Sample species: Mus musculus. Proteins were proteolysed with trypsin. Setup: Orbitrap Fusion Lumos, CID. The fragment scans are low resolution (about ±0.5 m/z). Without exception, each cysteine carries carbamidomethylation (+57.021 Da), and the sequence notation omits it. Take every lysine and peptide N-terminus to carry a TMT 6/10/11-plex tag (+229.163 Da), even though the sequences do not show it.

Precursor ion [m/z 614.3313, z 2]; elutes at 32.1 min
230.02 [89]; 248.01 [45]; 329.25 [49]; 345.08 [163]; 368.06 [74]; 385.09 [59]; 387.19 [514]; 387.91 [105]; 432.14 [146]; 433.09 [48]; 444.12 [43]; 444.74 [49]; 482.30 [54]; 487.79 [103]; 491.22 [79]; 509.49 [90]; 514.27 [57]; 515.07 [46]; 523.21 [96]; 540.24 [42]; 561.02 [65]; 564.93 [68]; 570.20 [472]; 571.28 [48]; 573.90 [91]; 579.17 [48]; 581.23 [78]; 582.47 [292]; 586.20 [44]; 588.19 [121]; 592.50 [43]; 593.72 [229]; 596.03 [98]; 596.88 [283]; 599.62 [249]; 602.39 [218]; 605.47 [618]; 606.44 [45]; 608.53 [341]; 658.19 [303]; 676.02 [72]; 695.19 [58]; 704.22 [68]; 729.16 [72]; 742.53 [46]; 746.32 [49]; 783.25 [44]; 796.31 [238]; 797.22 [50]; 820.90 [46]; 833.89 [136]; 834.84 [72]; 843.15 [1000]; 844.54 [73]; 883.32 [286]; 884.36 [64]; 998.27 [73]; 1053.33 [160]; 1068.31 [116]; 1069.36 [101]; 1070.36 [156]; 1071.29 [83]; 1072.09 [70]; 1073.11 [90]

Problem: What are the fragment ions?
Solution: 385.09 -> y3 +PIR | 570.20 -> y5 +AN | 796.31 -> y7 +PE | 883.32 -> y8 +S | 345.08 -> b1 +D | 432.14 -> b2 +S | 658.19 -> b4 +PE | 729.16 -> b5 +A | 843.15 -> b6 +N | 1053.33 -> b8 +PI | 368.06 -> y3-NH3 | 605.47 -> p-H2O²⁺ | 433.09 -> b2 13C | 571.28 -> y5 13C | 797.22 -> y7 13C | 884.36 -> y8 13C

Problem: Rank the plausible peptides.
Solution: DSPEANPIR [almost certain]

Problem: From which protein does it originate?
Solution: Acylcarnitine hydrolase (Ces2c, Q91WG0), residues 28 to 36.

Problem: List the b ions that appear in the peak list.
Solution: b1, b2, b4, b5, b6 and b8.